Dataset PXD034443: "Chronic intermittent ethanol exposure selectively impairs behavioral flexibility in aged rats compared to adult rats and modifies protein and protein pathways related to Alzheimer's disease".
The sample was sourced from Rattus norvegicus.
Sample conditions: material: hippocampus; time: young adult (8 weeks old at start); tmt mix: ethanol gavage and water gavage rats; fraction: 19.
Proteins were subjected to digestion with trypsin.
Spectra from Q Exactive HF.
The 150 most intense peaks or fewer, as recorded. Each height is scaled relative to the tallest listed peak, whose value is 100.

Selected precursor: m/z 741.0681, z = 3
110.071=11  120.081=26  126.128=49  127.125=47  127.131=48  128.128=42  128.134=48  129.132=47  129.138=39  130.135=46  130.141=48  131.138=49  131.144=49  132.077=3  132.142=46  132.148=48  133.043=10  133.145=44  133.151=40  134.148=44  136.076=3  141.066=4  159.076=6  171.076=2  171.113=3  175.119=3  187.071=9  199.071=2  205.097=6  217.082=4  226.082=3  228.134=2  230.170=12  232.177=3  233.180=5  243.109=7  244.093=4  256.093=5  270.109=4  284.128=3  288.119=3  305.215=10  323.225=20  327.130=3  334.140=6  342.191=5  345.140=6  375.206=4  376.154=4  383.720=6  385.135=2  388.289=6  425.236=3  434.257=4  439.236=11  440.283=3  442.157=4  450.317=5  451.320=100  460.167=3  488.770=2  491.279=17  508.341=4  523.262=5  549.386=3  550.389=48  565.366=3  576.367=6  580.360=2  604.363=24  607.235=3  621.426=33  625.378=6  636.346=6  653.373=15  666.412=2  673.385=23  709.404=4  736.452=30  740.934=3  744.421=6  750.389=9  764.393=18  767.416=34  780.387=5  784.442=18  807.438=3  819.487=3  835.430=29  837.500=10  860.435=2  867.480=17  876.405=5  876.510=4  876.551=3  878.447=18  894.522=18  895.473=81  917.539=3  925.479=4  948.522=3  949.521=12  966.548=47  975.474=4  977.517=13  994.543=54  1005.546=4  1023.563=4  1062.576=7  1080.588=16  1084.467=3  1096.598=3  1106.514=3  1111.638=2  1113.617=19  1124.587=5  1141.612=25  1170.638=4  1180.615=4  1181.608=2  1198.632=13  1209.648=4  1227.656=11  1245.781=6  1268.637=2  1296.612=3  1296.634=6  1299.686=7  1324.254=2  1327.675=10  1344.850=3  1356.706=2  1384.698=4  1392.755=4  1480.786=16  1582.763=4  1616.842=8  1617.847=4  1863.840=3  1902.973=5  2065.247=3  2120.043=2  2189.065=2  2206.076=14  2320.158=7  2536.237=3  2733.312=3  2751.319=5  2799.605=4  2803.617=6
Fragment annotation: 451.320 = y1 | 895.473 = b8 | 994.543 = b9 | 126.128 = reporter | 131.138 = reporter | 131.144 = reporter | 130.141 = reporter | 127.131 = reporter | 550.389 = y2 | 128.134 = reporter | 132.148 = reporter | 129.132 = reporter | 127.125 = reporter | 966.548 = a9 | 130.135 = reporter | 132.142 = reporter | 133.145 = reporter | 134.148 = reporter | 128.128 = reporter | 133.151 = reporter | 129.138 = reporter | 767.416 = b7 | 621.426 = y3 | 736.452 = y4 | 120.081 = imm(F) | 1141.612 = b10 | 1113.617 = a10 | 878.447 = b8-NH3 | 894.522 = y6 | 867.480 = a8 | 1080.588 = y8 | 653.373 = b6 | 1198.632 = b11 | 977.517 = b9-NH3 | 1227.656 = y9 | 305.215 = whole tag | 1327.675 = b12 | 837.500 = y5 | 750.389 = b7-NH3 | 187.071 = int. GE | 1299.686 = a12 | 1062.576 = y8-H2O | 243.109 = int. NQ | 636.346 = b6-NH3 | 625.378 = a6 | 345.140 = int. GEGT | 205.097 = int. FG | 159.076 = int. GT | 334.140 = int. FGE | 1124.587 = b10-NH3 | 342.191 = b3 | 523.262 = b5-NH3 | 244.093 = int. GEG | 217.082 = int. TD | 876.510 = y6-H2O | 1023.563 = y7 | 141.066 = int. GT-H2O | 1384.698 = b13 | 1180.615 = b11-H2O | 1582.763 = b15-H2O | 1209.648 = y9-H2O | 375.206 = b7-H2O++ | 1170.638 = a11 | 1005.546 = y7-H2O | 270.109 = int. EGT-H2O | 288.119 = int. EGT | 171.113 = int. AV | 226.082 = int. GEG-H2O | 819.487 = y5-H2O | 488.770 = b9-H2O++ | 1356.706 = a13 | 228.134 = int. IN | 199.071 = int. TD-H2O
Match: QGRPTINQVFGEGTDAVK(+304.21), very high
Error: +0.1 ppm | Matched intensity: 77% | Source protein: TIAM Rac1 associated GEF 1 (Tiam1, A0ABK0LCY7) | Order not fixed by the main ion series: Q1-R3, P4-I6